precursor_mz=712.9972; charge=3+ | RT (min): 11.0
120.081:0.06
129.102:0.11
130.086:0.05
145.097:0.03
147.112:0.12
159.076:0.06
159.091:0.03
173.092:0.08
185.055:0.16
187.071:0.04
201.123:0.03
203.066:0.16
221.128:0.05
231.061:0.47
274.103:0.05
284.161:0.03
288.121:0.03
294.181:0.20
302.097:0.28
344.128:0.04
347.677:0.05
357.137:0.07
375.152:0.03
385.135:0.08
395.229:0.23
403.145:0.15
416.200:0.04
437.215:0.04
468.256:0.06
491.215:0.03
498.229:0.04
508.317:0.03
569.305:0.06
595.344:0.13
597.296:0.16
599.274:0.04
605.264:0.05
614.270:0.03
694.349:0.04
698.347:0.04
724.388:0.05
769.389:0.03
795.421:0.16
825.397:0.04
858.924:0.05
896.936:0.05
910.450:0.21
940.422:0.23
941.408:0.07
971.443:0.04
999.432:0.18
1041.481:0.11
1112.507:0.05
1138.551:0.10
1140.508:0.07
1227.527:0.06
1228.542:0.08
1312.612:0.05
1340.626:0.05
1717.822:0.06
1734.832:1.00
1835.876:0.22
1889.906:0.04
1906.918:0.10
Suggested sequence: DDATPVRDEPMDAESITFK
Reliability: 99%
Theoretical neutral mass: 2135.9681 Da
Intensity explained: 80%
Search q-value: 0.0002
Precursor neutral mass: 2135.970 Da
Order not fixed by the main ion series: P5-V6, R7-E9
Annotation: 120.081 Imm-F, 129.102 y1-H2O, 130.086 y1-NH3, 145.097 internal AT-CO, 147.112 y1, 159.076 internal DA-CO, 173.092 internal AT, 187.071 internal DA, 201.123 internal SI, 203.066 a2, 231.061 b2, 274.103 a3, 288.121 internal DAT, 294.181 y2, 302.097 b3, 344.128 internal PMD, 375.152 a4, 385.135 b4-H2O, 395.229 y3, 403.145 b4, 468.256 internal PVRD, 491.215 b9-H2O^2, 498.229 internal RDEP, 508.317 y4, 595.344 y5, 597.296 internal PVRDE, 599.274 b6, 605.264 b11-H2O^2, 614.270 b11^2, 694.349 internal PVRDEP, 724.388 y6, 795.421 y7, 858.924 y15-H2O^2, 910.450 y8, 971.443 a9, 999.432 b9, 1041.481 y9, 1138.551 y10, 1227.527 b11, 1717.822 y15-NH3, 1734.832 y15, 1835.876 y16, 1889.906 y17-NH3, 1906.918 y17

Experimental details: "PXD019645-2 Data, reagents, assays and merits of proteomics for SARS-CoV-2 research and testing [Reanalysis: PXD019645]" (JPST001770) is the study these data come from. Enzyme used for proteolysis: trypsin. The peptides were measured on Orbitrap Fusion Lumos.